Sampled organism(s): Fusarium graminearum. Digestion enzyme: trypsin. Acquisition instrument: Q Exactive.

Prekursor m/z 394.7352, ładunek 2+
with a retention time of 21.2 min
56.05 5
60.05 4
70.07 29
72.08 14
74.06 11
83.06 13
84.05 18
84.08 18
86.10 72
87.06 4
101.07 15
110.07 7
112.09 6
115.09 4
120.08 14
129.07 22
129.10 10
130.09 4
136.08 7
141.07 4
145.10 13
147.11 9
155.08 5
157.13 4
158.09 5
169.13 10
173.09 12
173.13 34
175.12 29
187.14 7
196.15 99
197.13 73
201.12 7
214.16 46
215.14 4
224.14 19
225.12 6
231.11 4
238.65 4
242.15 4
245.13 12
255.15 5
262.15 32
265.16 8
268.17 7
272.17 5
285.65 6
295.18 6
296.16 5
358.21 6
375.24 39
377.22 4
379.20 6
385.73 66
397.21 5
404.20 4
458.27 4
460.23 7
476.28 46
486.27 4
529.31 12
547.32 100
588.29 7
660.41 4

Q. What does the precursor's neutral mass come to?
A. 787.456 Da, where the mass equals 2 times (m/z − 1.00728).

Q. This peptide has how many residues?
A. Peptide length = 7 residues.

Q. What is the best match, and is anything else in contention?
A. QIATLSR
Probability correct: 99%

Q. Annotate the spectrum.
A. 547.32 = y5 | 197.13 = TL-H2O internal | 86.10 = immonium L/I | 385.73 = parent-H2O 2+ | 214.16 = a2 | 476.28 = y4 | 375.24 = y3 | 173.13 = LS-CO internal | 262.15 = y2 | 175.12 = y1 | 224.14 = b2-H2O | 84.05 = immonium Q-NH3 | 101.07 = a1 | 145.10 = AT-CO internal | 173.09 = AT internal | 245.13 = y2-NH3 | 529.31 = y5-H2O | 74.06 = immonium T | 265.16 = y5-H2O 2+ | 187.14 = TL-CO internal | 201.12 = LS internal | 225.12 = b2-NH3 | 112.09 = immonium R-NH3 | 358.21 = y3-NH3 | 295.18 = b3-H2O | 296.16 = b3-NH3 | 397.21 = b4-NH3 | 155.08 = AT-H2O internal | 158.09 = y1-NH3 | 458.27 = y4-H2O | 242.15 = b2 | 60.05 = immonium S | 660.41 = y6 | 238.65 = y4 2+ | 215.14 = TL internal

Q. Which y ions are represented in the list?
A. y1, y2, y3, y4, y5 and y6.

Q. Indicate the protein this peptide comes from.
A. Uncharacterized protein (FUG_LOCUS258037, A0A2H3H9R0, Gibberella zeae), residues 170 to 176; number of other genes with the same peptide: 1.